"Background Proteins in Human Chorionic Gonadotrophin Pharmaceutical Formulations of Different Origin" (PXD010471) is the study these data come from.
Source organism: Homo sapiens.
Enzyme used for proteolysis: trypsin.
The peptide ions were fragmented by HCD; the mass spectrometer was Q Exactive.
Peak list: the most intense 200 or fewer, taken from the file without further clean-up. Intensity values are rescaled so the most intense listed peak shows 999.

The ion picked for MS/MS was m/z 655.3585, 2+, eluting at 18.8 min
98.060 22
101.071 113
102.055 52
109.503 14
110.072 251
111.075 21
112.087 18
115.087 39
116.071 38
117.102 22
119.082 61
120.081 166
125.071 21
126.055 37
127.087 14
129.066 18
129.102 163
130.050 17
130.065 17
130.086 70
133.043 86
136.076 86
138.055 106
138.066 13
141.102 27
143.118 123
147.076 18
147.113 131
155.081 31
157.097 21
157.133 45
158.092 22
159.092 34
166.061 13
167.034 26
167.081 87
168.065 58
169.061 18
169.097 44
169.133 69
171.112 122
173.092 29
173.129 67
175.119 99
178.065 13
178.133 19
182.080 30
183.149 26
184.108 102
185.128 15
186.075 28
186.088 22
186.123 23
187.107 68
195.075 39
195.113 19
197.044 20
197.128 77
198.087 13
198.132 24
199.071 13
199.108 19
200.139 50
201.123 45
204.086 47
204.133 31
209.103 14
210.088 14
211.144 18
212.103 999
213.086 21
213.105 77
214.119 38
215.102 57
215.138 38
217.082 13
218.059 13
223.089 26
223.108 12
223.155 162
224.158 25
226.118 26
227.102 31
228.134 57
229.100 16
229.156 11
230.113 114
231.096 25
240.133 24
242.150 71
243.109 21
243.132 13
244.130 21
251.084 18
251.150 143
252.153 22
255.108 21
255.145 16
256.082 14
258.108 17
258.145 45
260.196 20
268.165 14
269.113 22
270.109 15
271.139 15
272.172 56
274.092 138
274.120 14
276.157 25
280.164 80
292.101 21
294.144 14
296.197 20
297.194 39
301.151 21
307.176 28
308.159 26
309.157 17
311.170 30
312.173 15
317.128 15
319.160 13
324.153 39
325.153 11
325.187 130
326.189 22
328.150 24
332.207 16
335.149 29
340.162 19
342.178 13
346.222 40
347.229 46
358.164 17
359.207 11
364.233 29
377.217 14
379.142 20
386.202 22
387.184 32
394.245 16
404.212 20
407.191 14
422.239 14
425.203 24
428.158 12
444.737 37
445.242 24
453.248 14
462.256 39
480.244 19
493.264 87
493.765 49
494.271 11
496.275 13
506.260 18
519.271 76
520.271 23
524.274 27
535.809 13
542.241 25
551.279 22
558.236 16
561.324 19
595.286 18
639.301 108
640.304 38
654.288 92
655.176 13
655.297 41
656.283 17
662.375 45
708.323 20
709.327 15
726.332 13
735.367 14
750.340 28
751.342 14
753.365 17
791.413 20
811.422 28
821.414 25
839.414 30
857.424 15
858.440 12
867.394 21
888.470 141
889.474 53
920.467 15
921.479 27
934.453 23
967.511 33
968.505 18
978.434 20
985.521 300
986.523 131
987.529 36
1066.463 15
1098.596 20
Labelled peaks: 102.055 is imm. E; 129.102 is y1-H2O; 130.086 is y1-NH3; 147.113 is y1; 184.108 is a2; 195.075 is b2-NH3; 212.103 is b2; 213.105 is b2 M+1; 260.196 is y2; 297.194 is a3; 307.176 is b3-H2O; 308.159 is b3-NH3; 324.153 is PPE internal; 325.187 is b3; 326.189 is b3 M+1; 328.150 is PET internal; 347.229 is y3; 394.245 is a4; 422.239 is b4; 425.203 is PPET internal; 444.737 is y8++; 445.242 is y8++ M+1; 462.256 is y4; 493.264 is y9++; 493.765 is y9++ M+1; 494.271 is y9++ M+2; 524.274 is PPETV internal; 561.324 is y5; 639.301 is PPETVD internal; 640.304 is PPETVD internal M+1; 662.375 is y6; 791.413 is y7; 888.470 is y8; 889.474 is y8 M+1; 967.511 is y9-H2O; 985.521 is y9; 986.523 is y9 M+1; 987.529 is y9 M+2; 1098.596 is y10
Top candidate: PNLPPETVDSLK
Confidence: 99%
Monoisotopic mass: 1308.6925 Da | Explained intensity: 37% | Bond coverage: 10 of 11 | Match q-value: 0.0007 | Source protein: Apolipoprotein D (APOD, P05090) | Organism: Homo sapiens | Residues the ladder does not order: P1-N2